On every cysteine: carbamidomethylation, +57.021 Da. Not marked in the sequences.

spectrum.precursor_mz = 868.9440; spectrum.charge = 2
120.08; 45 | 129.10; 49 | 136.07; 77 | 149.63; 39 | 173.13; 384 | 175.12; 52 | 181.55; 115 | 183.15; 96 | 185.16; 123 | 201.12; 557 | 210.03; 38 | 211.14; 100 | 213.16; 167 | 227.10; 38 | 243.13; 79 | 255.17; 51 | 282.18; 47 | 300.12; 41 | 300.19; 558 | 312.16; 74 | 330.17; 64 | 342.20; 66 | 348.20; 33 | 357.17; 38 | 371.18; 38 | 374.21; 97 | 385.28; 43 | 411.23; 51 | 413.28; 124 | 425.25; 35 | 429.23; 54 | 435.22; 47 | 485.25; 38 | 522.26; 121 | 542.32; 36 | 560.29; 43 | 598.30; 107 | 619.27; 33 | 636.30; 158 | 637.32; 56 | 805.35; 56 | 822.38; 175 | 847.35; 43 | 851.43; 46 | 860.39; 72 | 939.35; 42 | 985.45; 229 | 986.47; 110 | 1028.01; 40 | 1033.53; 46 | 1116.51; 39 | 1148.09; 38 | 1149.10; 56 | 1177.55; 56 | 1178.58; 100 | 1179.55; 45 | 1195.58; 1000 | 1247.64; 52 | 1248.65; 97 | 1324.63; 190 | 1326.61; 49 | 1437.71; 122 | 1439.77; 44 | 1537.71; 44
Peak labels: 129.10 (y1-H2O) | 136.07 (immonium Y) | 173.13 (a2) | 201.12 (b2) | 227.10 (internal EP) | 282.18 (b3-H2O) | 300.19 (b3) | 348.20 (y3) | 374.21 (internal PIY) | 413.28 (b4) | 435.22 (y4) | 522.26 (y5) | 542.32 (b5) | 598.30 (y10++) | 619.27 (y6-NH3) | 636.30 (y6) | 805.35 (y7-NH3) | 822.38 (y7) | 985.45 (y8) | 1195.58 (y10) | 1324.63 (y11) | 1437.71 (y12)
Sequence: SIVLEPIYWNSSNSK, 0.99
Molecular formula: C79H121N19O25
Monoisotopic mass: 1735.8781 Da
Error: -2.7 ppm
Intensity explained: 62%
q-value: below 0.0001
Taxon: Homo sapiens
Observed mass: 1735.873 Da

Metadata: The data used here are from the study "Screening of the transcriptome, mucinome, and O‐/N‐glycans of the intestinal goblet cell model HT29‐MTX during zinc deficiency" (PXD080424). Sample source (organism): Homo sapiens. The protease here was trypsin. Spectra were acquired by HCD fragmentation; the instrument was Orbitrap Eclipse.